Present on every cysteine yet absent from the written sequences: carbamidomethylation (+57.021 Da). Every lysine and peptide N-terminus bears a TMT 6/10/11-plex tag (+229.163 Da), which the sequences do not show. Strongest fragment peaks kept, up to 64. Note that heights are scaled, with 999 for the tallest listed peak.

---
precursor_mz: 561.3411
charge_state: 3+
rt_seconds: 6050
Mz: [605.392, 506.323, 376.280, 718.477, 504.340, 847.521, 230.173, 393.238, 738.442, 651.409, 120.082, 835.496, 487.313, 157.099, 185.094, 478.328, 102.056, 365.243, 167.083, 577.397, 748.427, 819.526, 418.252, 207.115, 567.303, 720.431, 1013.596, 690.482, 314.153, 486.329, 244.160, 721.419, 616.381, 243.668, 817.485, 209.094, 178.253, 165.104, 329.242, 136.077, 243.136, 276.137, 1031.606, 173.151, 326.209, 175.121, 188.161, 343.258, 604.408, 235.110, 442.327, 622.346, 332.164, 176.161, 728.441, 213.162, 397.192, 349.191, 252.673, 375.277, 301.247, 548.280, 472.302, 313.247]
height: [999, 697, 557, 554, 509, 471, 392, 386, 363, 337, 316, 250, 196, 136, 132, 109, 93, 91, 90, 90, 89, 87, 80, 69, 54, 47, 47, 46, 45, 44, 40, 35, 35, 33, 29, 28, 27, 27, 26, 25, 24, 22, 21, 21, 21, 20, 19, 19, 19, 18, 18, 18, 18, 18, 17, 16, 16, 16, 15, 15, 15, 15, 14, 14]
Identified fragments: y1 (376.280) | y2 (504.340) | y2²⁺ (252.673) | y3 (651.409) | y3²⁺ (326.209) | y4 (738.442) | y5 (835.496) | y5²⁺ (418.252) | b1 (393.238) | b2 (506.323) | b3 (605.392) | b4 (718.477) | b5 (847.521) | b7 (1031.606) | y2-H2O (486.329) | y2-NH3 (487.313) | y2-NH3²⁺ (244.160) | y4-H2O (720.431) | y4-NH3 (721.419) | y5-H2O (817.485) | b7-H2O (1013.596) | a1 (365.243) | a2 (478.328) | a3 (577.397) | a4 (690.482) | a5 (819.526) | PS-CO internal (157.099) | PS-H2O internal (167.083) | PS internal (185.094) | SF-CO internal (207.115) | IV internal (213.162) | SF internal (235.110) | LE internal (243.136) | FQ internal (276.137) | PSF-H2O internal (314.153) | PSF internal (332.164) | Imm-E (102.056) | Imm-F (120.082) | Imm-Y (136.077) | cleaved tag (230.173)
Candidate: YIVLEPSFQK
Certainty: secure
Intensity explained: 93% | Cleavages seen: 9 of 9 | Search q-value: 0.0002 | Protein match: Uncharacterized protein (Dhaf_3125, B8G087) | Location: 165-174 | Taxon: Desulfitobacterium hafniense

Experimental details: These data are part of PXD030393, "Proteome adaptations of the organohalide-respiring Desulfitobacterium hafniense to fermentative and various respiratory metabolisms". Sample origin: Desulfitobacterium hafniense DCB-2. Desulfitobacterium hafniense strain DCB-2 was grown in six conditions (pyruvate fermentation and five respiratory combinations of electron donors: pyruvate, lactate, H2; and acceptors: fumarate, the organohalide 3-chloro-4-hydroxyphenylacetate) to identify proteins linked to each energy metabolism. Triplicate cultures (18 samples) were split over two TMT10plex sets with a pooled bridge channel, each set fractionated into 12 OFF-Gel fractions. The sample: strain: DCB-2; material: cells; extract: OFF-Gel peptide fraction; fraction: 07. Proteolysis: trypsin. Acquisition: HCD on Orbitrap Fusion Lumos.